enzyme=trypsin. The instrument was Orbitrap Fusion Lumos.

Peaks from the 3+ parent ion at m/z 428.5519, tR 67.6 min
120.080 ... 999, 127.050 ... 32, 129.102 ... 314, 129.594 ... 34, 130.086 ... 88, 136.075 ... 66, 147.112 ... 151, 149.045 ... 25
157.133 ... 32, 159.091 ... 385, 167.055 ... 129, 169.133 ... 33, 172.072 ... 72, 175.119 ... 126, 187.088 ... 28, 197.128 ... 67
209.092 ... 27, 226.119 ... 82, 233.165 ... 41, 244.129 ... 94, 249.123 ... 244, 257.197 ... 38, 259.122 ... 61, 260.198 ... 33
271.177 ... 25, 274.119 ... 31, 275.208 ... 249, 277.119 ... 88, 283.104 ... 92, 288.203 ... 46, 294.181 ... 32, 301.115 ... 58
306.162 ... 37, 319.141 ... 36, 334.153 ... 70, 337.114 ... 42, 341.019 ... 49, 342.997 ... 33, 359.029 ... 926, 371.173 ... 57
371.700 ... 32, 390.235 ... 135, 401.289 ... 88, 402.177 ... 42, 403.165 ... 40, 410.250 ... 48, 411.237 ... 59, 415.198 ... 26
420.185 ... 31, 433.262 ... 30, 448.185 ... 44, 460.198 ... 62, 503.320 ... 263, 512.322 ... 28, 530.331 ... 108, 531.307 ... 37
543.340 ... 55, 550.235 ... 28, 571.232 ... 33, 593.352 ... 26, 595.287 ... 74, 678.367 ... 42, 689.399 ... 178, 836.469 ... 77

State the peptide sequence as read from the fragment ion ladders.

The precursor m/z of 428.5519 at charge 3+ translates to a neutral mass of 1282.634 Da.

y series, C-terminal end first, starting from the mass of water plus a proton (19.018):
y1 147.112: +128.094 = K
y2 275.208: +128.096 = K
y3 390.235: +115.027 = D
y4 503.320: +113.085 = L/I
y5 689.399: +186.079 = W
y6 836.469: +147.070 = F
From the last y ion to the whole peptide (MH+): 447.17 = a stretch of undetermined residues

b ions, from the N-terminus, starting at a proton (1.007):
b2 277.119: +276.112 = tentatively E + F, order unknown
b4 448.185: +171.066 = tentatively G + N, order unknown

Combined: [276.112][171.066]FWLDKK. These steps give only the mass of each gap. L is written for L/I.

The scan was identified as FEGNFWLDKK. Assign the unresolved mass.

276.112 Da is FE, whose residues add up to 276.111.
171.066 Da is GN, whose residues add up to 171.064.
Calculated mass 1282.635 Da; observed 1282.634 Da.

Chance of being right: 99%
Peak labels:
y1 147.112
y2 275.208
y3 390.235
y4 503.320
y5 689.399
y6 836.469
b2 277.119
b4 448.185
y1-H2O 129.102
y1-NH3 130.086
y2-H2O 257.197
y2-NH3^2+ 129.594
a2 249.123
a4 420.185
int(GN) 172.072
int(DK) 244.129
int(EGN-H2O) 283.104
int(EGN) 301.115
int(FW-CO) 306.162
int(GNF) 319.141
int(FW) 334.153
int(WLD) 415.198
F immonium 120.080
W immonium 159.091